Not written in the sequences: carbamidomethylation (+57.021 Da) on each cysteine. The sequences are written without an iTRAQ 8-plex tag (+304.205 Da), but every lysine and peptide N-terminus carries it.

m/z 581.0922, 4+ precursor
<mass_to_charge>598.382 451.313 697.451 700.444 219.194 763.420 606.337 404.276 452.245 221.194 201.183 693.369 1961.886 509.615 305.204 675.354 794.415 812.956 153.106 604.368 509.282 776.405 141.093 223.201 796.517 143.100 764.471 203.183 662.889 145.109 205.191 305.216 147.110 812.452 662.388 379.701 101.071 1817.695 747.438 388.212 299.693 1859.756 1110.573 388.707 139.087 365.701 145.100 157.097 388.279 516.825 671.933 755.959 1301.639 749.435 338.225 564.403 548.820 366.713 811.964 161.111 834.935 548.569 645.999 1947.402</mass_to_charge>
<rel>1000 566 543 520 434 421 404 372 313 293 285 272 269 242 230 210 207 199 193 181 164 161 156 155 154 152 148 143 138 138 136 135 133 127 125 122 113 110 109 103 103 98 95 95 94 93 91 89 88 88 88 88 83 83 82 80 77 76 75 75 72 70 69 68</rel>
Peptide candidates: {"VSDSTQGNKVVFK": "99%"}
Elemental formula: C82[13C]21H173N26[15N]3O30
Intensity explained: 49%
Residues the ladder does not order: S2-D3, N8-K9
Explained peaks:
101.071 → imm Q
299.693 → y2 2+
305.216 → tag ion
404.276 → b1
451.313 → y1
598.382 → y2
604.368 → int(GNK)
606.337 → b3
671.933 → y6 2+
675.354 → b4-H2O
693.369 → b4
697.451 → y3
700.444 → y7 2+
755.959 → y8-NH3 2+
763.420 → b9 2+
764.471 → y8 2+
776.405 → b5-H2O
794.415 → b5
796.517 → y4
812.956 → b10 2+

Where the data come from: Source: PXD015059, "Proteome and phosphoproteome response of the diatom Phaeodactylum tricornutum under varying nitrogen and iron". This one is from Phaeodactylum tricornutum. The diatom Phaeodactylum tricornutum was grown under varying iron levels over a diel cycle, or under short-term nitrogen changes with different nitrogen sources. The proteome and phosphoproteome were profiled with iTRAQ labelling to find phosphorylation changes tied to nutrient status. Sample conditions: material: cells; fraction: fraction 1. Measurements were performed with LTQ Orbitrap Velos as the instrument.